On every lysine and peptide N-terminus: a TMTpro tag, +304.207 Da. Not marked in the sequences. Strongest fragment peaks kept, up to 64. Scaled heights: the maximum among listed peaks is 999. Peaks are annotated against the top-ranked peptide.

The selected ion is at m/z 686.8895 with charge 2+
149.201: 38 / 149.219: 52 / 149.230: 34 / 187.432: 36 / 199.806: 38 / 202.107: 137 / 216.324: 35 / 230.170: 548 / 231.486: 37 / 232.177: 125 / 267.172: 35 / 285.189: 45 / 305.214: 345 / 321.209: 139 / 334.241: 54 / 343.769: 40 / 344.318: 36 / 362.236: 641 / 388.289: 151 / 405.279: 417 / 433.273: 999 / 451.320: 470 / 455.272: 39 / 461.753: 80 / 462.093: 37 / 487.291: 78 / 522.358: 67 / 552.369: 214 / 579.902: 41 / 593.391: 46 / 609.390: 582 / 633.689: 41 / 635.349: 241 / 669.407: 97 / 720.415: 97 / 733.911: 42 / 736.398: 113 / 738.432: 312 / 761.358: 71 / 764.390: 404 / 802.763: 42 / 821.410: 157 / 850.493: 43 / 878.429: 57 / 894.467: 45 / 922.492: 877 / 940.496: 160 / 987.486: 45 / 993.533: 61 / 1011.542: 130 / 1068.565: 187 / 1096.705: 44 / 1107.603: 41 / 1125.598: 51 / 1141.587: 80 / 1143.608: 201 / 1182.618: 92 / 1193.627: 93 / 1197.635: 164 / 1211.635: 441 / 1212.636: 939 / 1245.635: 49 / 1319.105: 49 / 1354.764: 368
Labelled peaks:
| m/z | ion |
|---|---|
| 451.320 | y1 +K |
| 552.369 | y2 +T |
| 609.390 | y3 +G |
| 738.432 | y4 +E |
| 1011.542 | y6 +AW(+15.99) |
| 362.236 | b1 +G |
| 433.273 | b2 +A |
| 635.349 | b3 +W(+15.99) |
| 764.390 | b4 +E |
| 821.410 | b5 +G |
| 720.415 | y4-H2O |
| 922.492 | y5-H2O |
| 461.753 | y5-H2O 2+ |
| 993.533 | y6-H2O |
| 334.241 | a1 |
| 405.279 | a2 |
| 736.398 | a4 |
| 305.214 | whole tag |
Candidate peptides: {"GAW(+15.99)EGTK": 0.90}
Calculated monoisotopic mass: 1371.7644 Da
Explained intensity: 54%
Backbone bonds with an ion: 6 of 6
Taxon: Mus musculus
Precursor neutral mass: 1371.764 Da

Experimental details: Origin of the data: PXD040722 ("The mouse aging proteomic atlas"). The sample originates from Mus musculus. Experimental condition: strain: C57BL/6J; genotype: wild type; mixed in run: ages 6, 15, 24 and 30 months. Enzymatic digestion was performed using trypsin. Mass spectrometer used: Orbitrap Fusion Lumos.